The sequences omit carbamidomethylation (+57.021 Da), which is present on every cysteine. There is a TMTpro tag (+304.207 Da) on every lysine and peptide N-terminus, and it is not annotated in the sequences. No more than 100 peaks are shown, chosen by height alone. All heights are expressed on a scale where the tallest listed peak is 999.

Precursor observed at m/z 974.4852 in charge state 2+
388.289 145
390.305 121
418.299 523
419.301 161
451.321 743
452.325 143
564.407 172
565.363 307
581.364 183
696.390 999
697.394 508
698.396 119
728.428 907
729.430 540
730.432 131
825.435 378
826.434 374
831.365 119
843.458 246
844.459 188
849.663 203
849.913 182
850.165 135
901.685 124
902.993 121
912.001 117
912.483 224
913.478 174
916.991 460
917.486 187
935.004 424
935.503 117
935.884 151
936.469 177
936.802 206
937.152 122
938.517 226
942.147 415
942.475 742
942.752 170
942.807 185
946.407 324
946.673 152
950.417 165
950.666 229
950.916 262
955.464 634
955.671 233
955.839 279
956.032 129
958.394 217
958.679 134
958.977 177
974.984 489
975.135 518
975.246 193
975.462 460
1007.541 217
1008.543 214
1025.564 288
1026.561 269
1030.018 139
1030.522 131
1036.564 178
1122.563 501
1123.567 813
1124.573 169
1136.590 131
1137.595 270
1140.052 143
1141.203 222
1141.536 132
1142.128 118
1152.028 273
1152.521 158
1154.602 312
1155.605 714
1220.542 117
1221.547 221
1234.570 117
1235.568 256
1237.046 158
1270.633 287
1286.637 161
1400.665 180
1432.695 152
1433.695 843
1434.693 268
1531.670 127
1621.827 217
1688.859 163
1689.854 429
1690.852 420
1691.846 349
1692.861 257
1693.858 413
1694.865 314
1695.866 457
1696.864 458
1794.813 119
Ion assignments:
451.32  y1
565.36  y2
728.43  y3
843.46  y4
418.30  b1
581.36  b2
696.39  b3
825.44  b4
938.52  b5
1220.54  b7
912.48  y5-98
1025.56  y6-98
1154.60  y7-98
1234.57  y7-18
1432.70  y9-98
1007.54  b6-98
1122.56  b7-98
390.31  a1
419.30  b1+i
452.33  y1+i
697.39  b3+i
698.40  b3+2i
729.43  y3+i
730.43  y3+2i
826.43  b4+i
844.46  y4+i
913.48  y5-98+i
1008.54  b6-98+i
1026.56  y6-98+i
Likeliest peptide: IYDELS(ph)DYNK
Confidence in the match: 99%
Also possible: none
Calculated mass: 1946.9524 Da
Precursor error: +1.8 ppm
Matched intensity: 33%
Source protein: Cyclin-dependent kinase 2 homolog (PF3D7_0417800, Q8I1Q9)
Protein's organism: Plasmodium falciparum
Neutral mass: 1946.956 Da
Residues the ladder does not order: none

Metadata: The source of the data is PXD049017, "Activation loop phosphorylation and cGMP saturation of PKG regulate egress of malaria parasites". The sample derives from Plasmodium falciparum 3D7. Conditions of this sample: strain: 3D7; material: schizonts; treatment: compound 2 for 2 h then washout for 15 min; extract: phosphopeptides (SMOAC TiO2 and Fe-NTA), high pH reversed-phase fraction; tmt mix: PKG-GFP control, pkg T695A and pkg T695E lines (rapamycin treated), 3 biological x 2 technical replicates; fraction: 4. The peptides come from proteins digested with trypsin. Acquisition details: instrument Orbitrap Eclipse, fragmentation CID.